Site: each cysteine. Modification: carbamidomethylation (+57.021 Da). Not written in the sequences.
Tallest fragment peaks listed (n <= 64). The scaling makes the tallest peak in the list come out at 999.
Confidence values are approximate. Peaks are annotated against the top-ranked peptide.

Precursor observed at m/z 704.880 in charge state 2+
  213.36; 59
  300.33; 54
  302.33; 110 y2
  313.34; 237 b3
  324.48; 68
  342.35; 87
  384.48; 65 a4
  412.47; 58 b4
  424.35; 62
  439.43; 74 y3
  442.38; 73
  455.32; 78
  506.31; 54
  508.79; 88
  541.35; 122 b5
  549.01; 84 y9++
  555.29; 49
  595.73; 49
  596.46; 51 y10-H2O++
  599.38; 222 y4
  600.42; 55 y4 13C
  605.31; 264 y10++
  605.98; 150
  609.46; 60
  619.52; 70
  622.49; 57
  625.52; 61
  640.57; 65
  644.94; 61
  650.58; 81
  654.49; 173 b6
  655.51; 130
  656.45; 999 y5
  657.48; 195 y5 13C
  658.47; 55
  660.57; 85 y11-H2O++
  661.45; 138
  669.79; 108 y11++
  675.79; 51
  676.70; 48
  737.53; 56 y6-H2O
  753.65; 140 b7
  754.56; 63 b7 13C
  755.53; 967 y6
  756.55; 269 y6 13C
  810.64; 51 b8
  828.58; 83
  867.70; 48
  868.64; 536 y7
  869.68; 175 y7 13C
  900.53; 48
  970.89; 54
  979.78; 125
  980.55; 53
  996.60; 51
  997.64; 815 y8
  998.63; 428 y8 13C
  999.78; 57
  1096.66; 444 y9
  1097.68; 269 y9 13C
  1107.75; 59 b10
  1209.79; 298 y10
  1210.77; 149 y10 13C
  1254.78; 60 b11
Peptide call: AQLVEIVGCHFK(+8.01) (0.99)
Chemical formula: C57[13C]6H101N15[15N]2O17S
Calculated monoisotopic mass: 1407.7424 Da
Explained intensity: 77%
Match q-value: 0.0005
Source protein: Histone deacetylase complex subunit SAP30 (Sap30, O88574)
Residues: 176-187
Taxon: Mus musculus
Precursor neutral mass: 1407.745 Da
Residues whose order the peaks leave open: none

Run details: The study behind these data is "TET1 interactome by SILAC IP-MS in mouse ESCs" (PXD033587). The material is from Mus musculus. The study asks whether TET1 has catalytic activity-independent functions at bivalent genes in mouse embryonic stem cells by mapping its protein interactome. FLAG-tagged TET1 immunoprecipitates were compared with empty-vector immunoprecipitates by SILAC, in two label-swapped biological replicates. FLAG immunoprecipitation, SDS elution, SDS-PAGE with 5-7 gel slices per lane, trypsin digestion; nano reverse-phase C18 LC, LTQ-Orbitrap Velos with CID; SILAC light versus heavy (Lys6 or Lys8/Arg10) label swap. Conditions of this sample: material: embryonic stem cells; silac mix: empty vector IP (light) vs Tet1 FLAG IP (heavy). Proteins were digested with trypsin. Acquisition details: instrument LTQ Orbitrap Velos, fragmentation CID. Fragment tolerance: 0.5 m/z.